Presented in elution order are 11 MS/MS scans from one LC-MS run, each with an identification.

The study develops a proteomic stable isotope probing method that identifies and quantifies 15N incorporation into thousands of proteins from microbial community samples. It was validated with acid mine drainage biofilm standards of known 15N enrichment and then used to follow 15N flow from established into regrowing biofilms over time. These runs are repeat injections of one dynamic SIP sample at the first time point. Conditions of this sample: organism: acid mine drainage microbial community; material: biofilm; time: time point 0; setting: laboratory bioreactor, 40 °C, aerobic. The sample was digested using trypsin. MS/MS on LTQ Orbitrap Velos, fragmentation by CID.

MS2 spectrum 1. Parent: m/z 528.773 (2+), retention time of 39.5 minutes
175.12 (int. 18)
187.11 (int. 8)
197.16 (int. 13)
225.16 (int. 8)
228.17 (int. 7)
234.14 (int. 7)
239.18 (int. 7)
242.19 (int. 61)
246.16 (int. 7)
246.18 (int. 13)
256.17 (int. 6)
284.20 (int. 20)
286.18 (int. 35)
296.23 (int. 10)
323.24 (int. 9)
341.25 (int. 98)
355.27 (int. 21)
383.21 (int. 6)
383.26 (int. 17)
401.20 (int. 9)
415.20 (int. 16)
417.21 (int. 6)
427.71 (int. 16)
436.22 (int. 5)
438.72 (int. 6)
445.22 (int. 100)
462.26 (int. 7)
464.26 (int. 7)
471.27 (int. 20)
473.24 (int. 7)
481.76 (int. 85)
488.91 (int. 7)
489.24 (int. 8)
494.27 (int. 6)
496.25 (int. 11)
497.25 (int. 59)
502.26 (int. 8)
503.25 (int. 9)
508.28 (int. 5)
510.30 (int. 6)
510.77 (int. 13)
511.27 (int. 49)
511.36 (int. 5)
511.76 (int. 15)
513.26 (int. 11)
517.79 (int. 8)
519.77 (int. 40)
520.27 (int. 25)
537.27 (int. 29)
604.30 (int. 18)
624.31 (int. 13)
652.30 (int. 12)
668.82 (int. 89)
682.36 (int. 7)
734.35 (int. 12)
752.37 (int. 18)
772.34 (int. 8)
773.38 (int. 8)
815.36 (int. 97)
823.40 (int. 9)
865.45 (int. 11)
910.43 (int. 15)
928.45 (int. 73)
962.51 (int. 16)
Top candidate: KIYDTAMSK (prob. 0.98)
Cleavages seen: 7 of 8
Ions assigned: 234.14 y2, 436.22 y4, 537.27 y5, 652.30 y6, 815.36 y7, 928.45 y8, 242.19 b2, 823.40 b7, 910.43 b8, 225.16 b2-17, 502.26 b4-18, 503.25 b4-17, 604.30 b5-17

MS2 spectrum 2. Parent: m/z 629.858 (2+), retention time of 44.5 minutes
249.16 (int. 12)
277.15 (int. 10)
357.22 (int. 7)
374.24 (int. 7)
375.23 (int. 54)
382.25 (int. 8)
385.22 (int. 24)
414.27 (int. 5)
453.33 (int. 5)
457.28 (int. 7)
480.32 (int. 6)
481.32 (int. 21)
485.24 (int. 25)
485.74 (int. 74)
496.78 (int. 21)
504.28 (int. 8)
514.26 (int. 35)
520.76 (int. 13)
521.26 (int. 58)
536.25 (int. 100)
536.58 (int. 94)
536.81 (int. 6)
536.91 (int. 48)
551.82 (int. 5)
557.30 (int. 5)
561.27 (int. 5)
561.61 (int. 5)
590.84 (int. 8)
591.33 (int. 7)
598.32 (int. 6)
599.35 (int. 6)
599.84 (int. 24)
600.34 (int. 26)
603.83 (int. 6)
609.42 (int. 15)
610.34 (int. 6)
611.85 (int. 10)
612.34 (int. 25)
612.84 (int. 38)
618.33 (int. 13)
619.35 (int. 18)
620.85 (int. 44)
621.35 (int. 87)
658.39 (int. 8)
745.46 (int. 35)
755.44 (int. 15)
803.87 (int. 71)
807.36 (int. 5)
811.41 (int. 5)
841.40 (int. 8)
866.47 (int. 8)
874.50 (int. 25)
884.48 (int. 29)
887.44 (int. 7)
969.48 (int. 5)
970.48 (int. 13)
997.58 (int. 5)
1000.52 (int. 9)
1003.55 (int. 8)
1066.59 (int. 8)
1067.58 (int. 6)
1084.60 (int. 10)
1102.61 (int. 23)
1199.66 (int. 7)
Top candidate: RVEELKELSR (prob. 0.99)
Cleavages seen: 7 of 9
Ions assigned: 375.23 y3, 504.28 y4, 745.46 y6, 874.50 y7, 1003.55 y8, 1102.61 y9, 385.22 b3, 514.26 b4, 755.44 b6, 884.48 b7, 1084.60 b9, 866.47 b7-18, 1066.59 b9-18, 1067.58 b9-17, 357.22 a3, 620.85 precursor-18^2, 621.35 precursor-17^2

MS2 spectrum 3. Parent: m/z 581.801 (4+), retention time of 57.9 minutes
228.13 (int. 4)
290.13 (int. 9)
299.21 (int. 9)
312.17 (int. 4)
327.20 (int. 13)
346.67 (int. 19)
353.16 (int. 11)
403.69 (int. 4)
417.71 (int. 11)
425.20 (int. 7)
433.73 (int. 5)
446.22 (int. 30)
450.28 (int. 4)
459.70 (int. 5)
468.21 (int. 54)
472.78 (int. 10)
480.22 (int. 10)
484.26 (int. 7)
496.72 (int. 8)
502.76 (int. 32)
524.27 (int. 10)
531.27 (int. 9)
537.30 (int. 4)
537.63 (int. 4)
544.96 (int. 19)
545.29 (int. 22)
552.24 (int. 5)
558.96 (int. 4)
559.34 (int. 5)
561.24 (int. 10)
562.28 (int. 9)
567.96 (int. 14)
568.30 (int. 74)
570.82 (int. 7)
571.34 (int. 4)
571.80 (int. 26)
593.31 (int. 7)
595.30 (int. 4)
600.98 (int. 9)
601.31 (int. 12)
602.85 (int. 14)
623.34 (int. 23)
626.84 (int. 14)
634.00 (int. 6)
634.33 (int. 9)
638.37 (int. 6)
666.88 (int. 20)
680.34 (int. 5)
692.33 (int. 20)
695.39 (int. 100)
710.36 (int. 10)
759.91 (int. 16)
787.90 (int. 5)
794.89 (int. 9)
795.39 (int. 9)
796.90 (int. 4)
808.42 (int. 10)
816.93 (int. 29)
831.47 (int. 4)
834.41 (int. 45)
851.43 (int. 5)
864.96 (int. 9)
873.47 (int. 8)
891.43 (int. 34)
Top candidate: HTNPEINEGGASPVKGIVVYDK (prob. 0.99)
Cleavages seen: 13 of 21
Ions assigned: 425.20 y3, 524.27 y4, 623.34 y5, 312.17 y5^2, 559.34 y10^2, 602.85 y11^2, 638.37 y12^2, 666.88 y13^2, 695.39 y14^2, 759.91 y15^2, 816.93 y16^2, 544.96 y16^3, 873.47 y17^2, 353.16 b3, 290.13 b5^2, 692.33 b6, 346.67 b6^2, 403.69 b7^2, 468.21 b8^2, 496.72 b9^2, 794.89 b16^2, 851.43 b17^2, 567.96 b17^3, 600.98 b18^3, 634.00 b19^3, 808.42 y16-17^2, 864.96 y17-17^2, 561.24 b5-18, 459.70 b8-17^2, 552.24 b11-17^2, 228.13 int IN, 299.21 int KGI, 545.29 y16^3 M+1, 601.31 b18^3 M+1, 634.33 b19^3 M+1, 795.39 b16^2 M+1

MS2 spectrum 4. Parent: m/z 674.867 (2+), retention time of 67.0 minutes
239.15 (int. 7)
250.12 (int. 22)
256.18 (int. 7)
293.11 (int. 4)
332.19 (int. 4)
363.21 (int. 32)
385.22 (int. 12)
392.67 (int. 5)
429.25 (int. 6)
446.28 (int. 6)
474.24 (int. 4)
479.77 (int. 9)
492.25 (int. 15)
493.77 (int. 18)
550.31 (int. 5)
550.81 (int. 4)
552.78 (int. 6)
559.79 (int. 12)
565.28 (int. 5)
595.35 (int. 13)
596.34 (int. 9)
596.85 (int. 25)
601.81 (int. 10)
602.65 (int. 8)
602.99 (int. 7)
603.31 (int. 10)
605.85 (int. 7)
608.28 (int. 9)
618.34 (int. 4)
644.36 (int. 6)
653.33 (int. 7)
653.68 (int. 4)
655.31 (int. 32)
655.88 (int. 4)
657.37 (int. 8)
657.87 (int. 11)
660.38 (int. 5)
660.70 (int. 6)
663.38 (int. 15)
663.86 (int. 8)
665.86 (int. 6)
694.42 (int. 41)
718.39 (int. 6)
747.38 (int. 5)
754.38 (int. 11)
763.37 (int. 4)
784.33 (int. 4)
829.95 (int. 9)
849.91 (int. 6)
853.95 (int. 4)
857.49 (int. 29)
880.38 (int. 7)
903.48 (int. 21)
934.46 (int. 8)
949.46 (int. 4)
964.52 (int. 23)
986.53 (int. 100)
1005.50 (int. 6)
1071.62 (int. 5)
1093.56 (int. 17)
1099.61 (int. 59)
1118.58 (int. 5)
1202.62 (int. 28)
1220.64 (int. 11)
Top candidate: VREPIVYEICK (prob. 0.99)
Cleavages seen: 8 of 10
Ions assigned: 250.12 y2, 363.21 y3, 492.25 y4, 655.31 y5, 754.38 y6, 964.52 y8, 1093.56 y9, 256.18 b2, 385.22 b3, 595.35 b5, 694.42 b6, 857.49 b7, 429.25 b7^2, 986.53 b8, 493.77 b8^2, 1099.61 b9, 550.31 b9^2, 1202.62 b10, 601.81 b10^2, 474.24 y4-18, 239.15 b2-17, 1071.62 a9, 665.86 precursor-18^2, 293.11 int YE

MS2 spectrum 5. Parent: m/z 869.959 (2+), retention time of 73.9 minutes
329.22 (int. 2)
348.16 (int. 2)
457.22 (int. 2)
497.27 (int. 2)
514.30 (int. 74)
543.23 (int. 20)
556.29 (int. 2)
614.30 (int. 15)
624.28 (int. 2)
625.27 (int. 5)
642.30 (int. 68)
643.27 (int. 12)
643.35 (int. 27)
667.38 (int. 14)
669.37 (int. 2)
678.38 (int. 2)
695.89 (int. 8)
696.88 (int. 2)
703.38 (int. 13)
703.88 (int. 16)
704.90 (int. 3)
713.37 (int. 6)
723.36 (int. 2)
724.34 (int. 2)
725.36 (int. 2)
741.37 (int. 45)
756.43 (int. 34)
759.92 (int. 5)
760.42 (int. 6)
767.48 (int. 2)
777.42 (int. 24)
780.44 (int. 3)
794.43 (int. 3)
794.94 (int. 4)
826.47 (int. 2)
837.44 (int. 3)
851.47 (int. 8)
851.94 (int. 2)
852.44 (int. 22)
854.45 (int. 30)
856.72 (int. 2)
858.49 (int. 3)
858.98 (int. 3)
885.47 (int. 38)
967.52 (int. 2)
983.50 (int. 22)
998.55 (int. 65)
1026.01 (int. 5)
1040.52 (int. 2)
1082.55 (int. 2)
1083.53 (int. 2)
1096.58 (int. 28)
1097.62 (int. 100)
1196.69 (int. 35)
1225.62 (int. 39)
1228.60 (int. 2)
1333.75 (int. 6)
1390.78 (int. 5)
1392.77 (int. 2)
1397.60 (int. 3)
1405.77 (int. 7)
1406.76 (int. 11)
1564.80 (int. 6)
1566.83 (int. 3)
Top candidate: GQYGHVVLEIEPLER (prob. 0.99)
Cleavages seen: 11 of 14
Ions assigned: 514.30 y4, 756.43 y6, 885.47 y7, 998.55 y8, 1097.62 y9, 1196.69 y10, 1333.75 y11, 667.38 y11^2, 1390.78 y12, 695.89 y12^2, 777.42 y13^2, 543.23 b5, 642.30 b6, 741.37 b7, 854.45 b8, 983.50 b9, 1096.58 b10, 1225.62 b11, 1564.80 b14, 497.27 y4-17, 624.28 b6-18, 723.36 b7-18, 724.34 b7-17, 614.30 a6, 713.37 a7, 457.22 int YGHV

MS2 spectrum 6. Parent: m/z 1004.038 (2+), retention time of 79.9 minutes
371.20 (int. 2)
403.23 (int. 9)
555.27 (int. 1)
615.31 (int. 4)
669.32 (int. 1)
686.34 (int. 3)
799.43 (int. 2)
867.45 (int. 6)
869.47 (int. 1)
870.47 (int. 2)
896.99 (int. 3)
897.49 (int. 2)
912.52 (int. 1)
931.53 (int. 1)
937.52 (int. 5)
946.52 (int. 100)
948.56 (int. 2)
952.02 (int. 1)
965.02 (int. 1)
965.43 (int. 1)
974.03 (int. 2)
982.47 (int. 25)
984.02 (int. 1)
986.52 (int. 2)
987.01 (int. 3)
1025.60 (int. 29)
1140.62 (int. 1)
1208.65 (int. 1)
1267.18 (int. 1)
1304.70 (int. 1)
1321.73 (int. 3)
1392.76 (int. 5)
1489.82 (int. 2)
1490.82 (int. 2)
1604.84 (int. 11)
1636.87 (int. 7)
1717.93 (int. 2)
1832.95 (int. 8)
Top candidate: DVRPVHYDLLLAPDLDR (prob. 0.99)
Cleavages seen: 13 of 16
Ions assigned: 403.23 y3, 615.31 y5, 686.34 y6, 799.43 y7, 912.52 y8, 1025.60 y9, 1140.62 y10, 1636.87 y14, 896.99 y15^2, 946.52 y16^2, 371.20 b3, 867.45 b7, 982.47 b8, 1208.65 b10, 1321.73 b11, 1392.76 b12, 1489.82 b13, 1604.84 b14, 1717.93 b15, 1832.95 b16, 669.32 y6-17, 937.52 y16-18^2, 1304.70 b11-17, 1490.82 b13 M+1

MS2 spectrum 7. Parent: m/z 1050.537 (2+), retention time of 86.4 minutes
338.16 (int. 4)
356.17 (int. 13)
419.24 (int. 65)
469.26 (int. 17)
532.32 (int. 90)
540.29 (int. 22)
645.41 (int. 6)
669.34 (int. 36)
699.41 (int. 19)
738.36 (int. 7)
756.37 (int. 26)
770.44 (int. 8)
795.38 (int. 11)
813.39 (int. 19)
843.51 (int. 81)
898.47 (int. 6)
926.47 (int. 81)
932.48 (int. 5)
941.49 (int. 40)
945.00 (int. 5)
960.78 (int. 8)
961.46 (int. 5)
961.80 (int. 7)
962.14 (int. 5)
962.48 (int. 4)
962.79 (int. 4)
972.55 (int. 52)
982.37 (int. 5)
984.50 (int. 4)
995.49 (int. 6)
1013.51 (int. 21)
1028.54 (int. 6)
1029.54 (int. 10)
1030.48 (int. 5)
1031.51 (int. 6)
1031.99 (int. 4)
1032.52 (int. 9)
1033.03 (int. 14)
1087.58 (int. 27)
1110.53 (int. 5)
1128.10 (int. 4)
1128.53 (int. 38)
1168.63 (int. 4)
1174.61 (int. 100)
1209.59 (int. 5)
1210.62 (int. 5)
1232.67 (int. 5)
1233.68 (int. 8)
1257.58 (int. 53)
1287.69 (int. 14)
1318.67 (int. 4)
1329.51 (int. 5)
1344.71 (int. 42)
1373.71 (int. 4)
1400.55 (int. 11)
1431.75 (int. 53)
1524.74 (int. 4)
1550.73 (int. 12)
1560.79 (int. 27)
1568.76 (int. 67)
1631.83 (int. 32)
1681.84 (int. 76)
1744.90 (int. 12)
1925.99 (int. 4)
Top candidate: AFHLAESGISDEPTILPFR (prob. 0.99)
Cleavages seen: 14 of 18
Ions assigned: 419.24 y3, 532.32 y4, 645.41 y5, 843.51 y7, 972.55 y8, 1087.58 y9, 1174.61 y10, 1287.69 y11, 1344.71 y12, 1431.75 y13, 1560.79 y14, 1631.83 y15, 1744.90 y16, 941.49 y17^2, 356.17 b3, 469.26 b4, 540.29 b5, 669.34 b6, 756.37 b7, 813.39 b8, 926.47 b9, 1013.51 b10, 1128.53 b11, 1257.58 b12, 1568.76 b15, 1681.84 b16, 932.48 y17-18^2, 338.16 b3-18, 738.36 b7-18, 795.38 b8-18, 995.49 b10-18, 1110.53 b11-18, 1550.73 b15-18, 898.47 a9

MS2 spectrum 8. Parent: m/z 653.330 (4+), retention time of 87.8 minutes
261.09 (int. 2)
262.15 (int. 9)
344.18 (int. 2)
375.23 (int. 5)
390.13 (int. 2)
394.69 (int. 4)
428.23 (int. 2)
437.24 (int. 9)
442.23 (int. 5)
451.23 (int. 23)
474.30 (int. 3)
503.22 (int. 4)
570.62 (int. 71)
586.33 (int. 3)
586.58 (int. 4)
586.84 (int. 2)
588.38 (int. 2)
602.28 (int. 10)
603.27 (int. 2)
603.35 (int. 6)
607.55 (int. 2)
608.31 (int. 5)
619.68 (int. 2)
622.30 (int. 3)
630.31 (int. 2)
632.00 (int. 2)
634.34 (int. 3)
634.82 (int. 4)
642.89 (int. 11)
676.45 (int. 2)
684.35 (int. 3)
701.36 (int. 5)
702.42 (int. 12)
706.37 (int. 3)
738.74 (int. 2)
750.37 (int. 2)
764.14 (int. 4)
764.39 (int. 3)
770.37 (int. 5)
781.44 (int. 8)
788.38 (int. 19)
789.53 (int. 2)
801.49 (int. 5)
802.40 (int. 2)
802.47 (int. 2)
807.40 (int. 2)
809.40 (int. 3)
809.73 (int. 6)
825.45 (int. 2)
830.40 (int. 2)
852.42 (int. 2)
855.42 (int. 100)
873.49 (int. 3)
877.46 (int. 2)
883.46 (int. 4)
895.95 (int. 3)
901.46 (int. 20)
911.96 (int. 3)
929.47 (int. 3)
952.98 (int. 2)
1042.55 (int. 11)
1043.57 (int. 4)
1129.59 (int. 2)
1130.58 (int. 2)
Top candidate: EKASDVSAIPNMVENVTAYYRPR (prob. 0.90)
Cleavages seen: 7 of 22
Ions assigned: 825.45 y6, 634.82 y10^2, 684.35 y11^2, 855.42 y14^2, 570.62 y14^3, 911.96 y15^2, 608.31 y15^3, 632.00 y16^3, 630.31 b6, 788.38 b8, 394.69 b8^2, 901.46 b9, 451.23 b9^2, 622.30 b12^2, 770.37 b8-18, 883.46 b9-18, 442.23 b9-18^2

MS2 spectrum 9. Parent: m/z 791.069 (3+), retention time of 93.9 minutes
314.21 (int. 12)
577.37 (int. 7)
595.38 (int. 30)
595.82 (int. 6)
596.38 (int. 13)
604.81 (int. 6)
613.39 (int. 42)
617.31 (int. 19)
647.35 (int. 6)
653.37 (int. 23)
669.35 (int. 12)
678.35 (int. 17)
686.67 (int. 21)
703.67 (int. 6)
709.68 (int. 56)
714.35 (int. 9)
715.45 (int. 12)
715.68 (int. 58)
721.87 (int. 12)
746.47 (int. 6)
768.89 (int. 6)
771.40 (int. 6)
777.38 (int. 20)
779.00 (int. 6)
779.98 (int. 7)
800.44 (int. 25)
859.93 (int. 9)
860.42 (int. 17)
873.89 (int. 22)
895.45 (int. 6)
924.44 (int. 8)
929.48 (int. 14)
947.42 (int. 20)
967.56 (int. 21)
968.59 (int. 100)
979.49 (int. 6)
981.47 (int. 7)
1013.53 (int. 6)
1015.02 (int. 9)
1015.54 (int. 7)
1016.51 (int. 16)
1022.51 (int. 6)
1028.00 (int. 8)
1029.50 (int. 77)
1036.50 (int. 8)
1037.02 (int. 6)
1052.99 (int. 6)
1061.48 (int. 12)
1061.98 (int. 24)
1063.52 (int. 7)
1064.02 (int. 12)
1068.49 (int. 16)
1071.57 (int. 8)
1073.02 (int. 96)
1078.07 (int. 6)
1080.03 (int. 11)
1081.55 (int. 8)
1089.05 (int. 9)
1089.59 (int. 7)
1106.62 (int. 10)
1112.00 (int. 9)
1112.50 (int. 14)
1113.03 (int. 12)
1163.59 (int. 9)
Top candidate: LLSPGDRPDLGSFSEFPYFVK (prob. 0.90)
Cleavages seen: 8 of 20
Ions assigned: 653.37 y5, 800.44 y6, 929.48 y7, 1016.51 y8, 1163.59 y9, 1029.50 y18^2, 686.67 y18^3, 1073.02 y19^2, 715.68 y19^3, 314.21 b3, 604.81 b12^2, 678.35 b13^2, 721.87 b14^2, 859.93 b16^2, 1063.52 b19^2, 1064.02 y19-18^2, 595.82 b12-18^2, 669.35 b13-18^2, 777.38 b15-18^2, 981.47 b18-17^2, 860.42 b16^2 M+1

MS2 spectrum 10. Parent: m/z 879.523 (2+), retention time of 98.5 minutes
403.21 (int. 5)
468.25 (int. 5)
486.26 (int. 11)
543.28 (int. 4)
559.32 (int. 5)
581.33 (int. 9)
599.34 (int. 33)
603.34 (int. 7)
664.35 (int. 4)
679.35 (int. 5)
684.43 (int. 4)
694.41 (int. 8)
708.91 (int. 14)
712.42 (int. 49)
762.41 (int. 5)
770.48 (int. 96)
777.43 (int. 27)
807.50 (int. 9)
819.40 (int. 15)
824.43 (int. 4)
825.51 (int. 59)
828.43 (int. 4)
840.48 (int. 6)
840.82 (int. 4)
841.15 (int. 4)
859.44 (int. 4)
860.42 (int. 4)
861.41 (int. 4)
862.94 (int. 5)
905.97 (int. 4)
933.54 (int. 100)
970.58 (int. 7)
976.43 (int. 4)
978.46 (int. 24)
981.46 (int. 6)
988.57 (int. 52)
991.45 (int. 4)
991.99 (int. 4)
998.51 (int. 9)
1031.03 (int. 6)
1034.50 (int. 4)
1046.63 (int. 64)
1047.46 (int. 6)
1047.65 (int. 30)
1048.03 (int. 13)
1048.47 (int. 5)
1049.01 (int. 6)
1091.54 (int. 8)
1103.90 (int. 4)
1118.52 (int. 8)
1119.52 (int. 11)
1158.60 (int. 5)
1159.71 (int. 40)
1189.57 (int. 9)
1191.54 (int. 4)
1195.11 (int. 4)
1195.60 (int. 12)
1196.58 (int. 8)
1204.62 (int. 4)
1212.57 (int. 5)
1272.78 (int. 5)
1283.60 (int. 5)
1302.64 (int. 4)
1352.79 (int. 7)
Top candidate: ILGSDIILYPALAGTLK (prob. 0.90)
Cleavages seen: 6 of 16
Ions assigned: 770.48 y8, 933.54 y9, 1046.63 y10, 1159.71 y11, 1272.78 y12, 694.41 y13^2, 486.26 b5, 599.34 b6, 712.42 b7, 825.51 b8, 988.57 b9, 468.25 b5-18, 581.33 b6-18, 807.50 b8-18, 684.43 a7

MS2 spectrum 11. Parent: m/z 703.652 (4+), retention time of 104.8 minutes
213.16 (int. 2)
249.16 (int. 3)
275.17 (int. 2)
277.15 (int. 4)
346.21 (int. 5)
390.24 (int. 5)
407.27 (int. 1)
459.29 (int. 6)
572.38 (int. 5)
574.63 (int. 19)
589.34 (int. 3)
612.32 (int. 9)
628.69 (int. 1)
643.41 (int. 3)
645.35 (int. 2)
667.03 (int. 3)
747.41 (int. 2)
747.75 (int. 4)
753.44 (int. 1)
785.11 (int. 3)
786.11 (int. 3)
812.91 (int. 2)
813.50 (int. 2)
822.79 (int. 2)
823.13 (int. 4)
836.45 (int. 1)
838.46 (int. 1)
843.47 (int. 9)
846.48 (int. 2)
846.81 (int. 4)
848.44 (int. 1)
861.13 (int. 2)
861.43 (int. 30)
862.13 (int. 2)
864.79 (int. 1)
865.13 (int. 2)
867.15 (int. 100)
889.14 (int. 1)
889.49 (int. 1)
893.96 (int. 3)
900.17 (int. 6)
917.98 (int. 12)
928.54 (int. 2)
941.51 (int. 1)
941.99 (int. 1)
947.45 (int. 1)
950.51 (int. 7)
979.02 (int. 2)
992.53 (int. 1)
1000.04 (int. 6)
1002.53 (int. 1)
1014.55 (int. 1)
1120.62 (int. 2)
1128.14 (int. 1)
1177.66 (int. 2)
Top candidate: IVAGDVPEGLKDKTIFSLDLGALLAGAK (prob. 0.90)
Cleavages seen: 11 of 27
Ions assigned: 275.17 y3, 346.21 y4, 459.29 y5, 572.38 y6, 643.41 y7, 407.27 y9^2, 928.54 y10, 786.11 y23^3, 843.47 y25^3, 867.15 y26^3, 900.17 y27^3, 213.16 b2, 628.69 b18^3, 1000.04 b19^2, 667.03 b19^3, 1120.62 b22^2, 747.41 b22^3, 785.11 b23^3, 822.79 b24^3, 846.48 b25^3, 747.75 b22^3 M+1, 823.13 b24^3 M+1, 846.81 b25^3 M+1